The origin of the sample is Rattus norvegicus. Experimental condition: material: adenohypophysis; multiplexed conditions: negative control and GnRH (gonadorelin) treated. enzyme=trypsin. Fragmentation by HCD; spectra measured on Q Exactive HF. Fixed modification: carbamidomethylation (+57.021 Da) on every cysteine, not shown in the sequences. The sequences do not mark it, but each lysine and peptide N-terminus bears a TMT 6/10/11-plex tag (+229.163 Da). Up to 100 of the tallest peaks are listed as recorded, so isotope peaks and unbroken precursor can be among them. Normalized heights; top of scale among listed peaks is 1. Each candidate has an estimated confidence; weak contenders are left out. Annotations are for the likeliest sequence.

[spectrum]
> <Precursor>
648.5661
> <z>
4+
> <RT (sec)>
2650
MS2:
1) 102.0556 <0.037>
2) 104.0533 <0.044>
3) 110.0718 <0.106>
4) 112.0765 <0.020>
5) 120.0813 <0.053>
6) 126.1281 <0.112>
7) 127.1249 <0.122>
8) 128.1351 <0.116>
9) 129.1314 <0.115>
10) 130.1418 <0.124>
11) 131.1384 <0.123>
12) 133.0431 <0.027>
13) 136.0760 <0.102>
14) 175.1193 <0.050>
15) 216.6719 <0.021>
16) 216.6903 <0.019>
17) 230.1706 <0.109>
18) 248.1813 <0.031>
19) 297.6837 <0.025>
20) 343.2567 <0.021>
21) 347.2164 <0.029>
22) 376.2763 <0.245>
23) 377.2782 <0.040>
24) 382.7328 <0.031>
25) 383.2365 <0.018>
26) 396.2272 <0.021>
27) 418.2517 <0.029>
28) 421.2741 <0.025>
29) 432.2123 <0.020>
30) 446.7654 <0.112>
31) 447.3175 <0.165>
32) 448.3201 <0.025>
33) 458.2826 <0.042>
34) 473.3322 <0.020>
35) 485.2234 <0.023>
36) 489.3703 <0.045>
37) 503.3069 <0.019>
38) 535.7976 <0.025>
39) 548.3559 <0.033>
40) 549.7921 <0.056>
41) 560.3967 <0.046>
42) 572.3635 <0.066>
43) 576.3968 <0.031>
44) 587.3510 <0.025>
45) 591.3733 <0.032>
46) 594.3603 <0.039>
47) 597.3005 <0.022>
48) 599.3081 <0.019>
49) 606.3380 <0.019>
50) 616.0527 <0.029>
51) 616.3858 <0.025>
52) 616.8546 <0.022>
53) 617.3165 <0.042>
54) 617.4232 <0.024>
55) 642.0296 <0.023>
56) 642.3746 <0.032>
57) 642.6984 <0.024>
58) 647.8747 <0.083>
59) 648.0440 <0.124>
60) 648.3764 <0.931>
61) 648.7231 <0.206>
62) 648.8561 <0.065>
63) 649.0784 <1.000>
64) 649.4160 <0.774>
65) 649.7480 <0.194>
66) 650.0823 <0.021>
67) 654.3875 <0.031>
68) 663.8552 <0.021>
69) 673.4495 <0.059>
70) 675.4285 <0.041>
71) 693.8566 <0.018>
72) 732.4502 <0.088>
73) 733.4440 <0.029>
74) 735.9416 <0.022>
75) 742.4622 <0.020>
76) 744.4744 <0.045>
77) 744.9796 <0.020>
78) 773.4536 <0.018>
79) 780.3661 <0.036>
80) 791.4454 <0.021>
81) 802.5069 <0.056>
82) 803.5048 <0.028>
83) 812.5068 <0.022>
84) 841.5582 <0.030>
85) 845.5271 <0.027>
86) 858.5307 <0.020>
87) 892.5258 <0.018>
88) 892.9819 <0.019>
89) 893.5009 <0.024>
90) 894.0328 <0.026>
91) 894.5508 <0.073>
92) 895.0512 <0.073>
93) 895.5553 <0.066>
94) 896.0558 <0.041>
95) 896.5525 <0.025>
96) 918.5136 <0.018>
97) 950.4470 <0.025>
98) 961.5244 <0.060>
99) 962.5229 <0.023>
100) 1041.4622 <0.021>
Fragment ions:
376.2763  y1
447.3175  y2
130.1418  reporter ion
131.1384  reporter ion
127.1249  reporter ion
128.1351  reporter ion
129.1314  reporter ion
126.1281  reporter ion
230.1706  whole tag
136.0760  immonium Y
560.3967  y3
104.0533  immonium M
617.3165  b4
675.4285  y4
377.2782  y1 isotope
102.0556  immonium E
780.3661  b5
133.0431  immonium C(cam)
448.3201  y2 isotope
1041.4622  b7
599.3081  b4-H2O
918.5136  y6
Plausible peptides:
1. DQGSYTCMASTELDQDLAK	0.99
PTMs: only the fixed ones; Molecular formula: C102[13C]8H177N25[15N]2O40S2; Theoretical neutral mass: 2590.2297 Da; Mass error: +2.2 ppm; Source protein: Neurofascin (Nfasc, P97685); Location: 586-604; Organism: Rattus norvegicus; Observed mass: 2590.235 Da; Residues the ladder does not order: D1-S4, T6-C7, M8-L13, D14-Q15
Likely interfering peptide: TLFPGTDHIDQLK, charge 3, m/z 648.37; its peaks: b3 591.3733, y3 617.4232, y4 732.4502, b7 961.5244